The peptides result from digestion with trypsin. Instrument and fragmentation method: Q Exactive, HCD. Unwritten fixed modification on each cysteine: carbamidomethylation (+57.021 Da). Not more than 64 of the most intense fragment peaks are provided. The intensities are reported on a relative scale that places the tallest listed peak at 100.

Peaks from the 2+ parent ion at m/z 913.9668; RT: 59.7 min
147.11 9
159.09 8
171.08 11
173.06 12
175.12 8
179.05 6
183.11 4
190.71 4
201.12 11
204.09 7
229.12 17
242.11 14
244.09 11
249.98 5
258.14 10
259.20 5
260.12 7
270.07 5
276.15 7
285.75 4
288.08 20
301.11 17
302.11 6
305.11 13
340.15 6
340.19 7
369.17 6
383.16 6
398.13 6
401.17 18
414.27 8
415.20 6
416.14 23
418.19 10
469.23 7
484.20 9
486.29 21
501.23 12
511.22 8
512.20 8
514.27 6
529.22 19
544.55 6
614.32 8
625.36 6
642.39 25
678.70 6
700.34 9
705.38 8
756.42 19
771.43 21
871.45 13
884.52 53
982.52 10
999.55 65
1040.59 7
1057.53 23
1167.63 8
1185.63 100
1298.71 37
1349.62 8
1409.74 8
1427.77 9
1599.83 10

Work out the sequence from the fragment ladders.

Precursor neutral mass is 1825.919 Da (m/z 913.9668, charge state 2+).

y series, read from the C-terminus, beginning at water plus a proton (19.018):
y1 147.11: +128.09 = K
y2 276.15: +129.04 = E
y4 486.29: +210.14 = possibly L/I + P
y5 642.39: +156.10 = R
y6 771.43: +129.04 = E
y7 884.52: +113.09 = L/I
y8 999.55: +115.03 = D
y9 1185.63: +186.08 = W
y10 1298.71: +113.08 = L/I
From: last y ion; to: whole peptide (MH+); difference: 528.22 = a stretch of undetermined residues

b series, read from the N-terminus, starting from a proton (1.007):
b2 229.12: +228.11 = possibly D + L/I, or E + V, or M + P
b4 401.17: +172.05 = possibly D + G
b5 529.22: +128.05 = Q

Result: [228.11][172.05]QLWDLER[210.14]EK, incomplete where a mass is shown. Read L as L or I.

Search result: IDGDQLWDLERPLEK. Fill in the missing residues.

Gap 228.11 -> ID (228.111)
Gap 172.05 -> GD (172.048)
Gap 210.14 -> PL (210.137)
Its calculated mass is 1825.921 Da, and the precursor gives 1825.919.

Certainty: 0.99
Peak annotations:
y9: 1185.63
y8: 999.55
y7: 884.52
y10: 1298.71
y5: 642.39
int DGDQ: 416.14
y4: 486.29
y6: 771.43
int DGD: 288.08
b5: 529.22
b4: 401.17
b2: 229.12
int GDQ: 301.11
a5: 501.23
int DG: 173.06
a2: 201.12
int DQ: 244.09
a3: 258.14
y8-NH3: 982.52
y1: 147.11
imm(W): 159.09
y11-NH3^2+: 705.38
b5-H2O: 511.22
b5-NH3: 512.20
y11-NH3: 1409.74
int PLE: 340.19
y2: 276.15
int WD: 302.11
int LWD: 415.20
b4-H2O: 383.16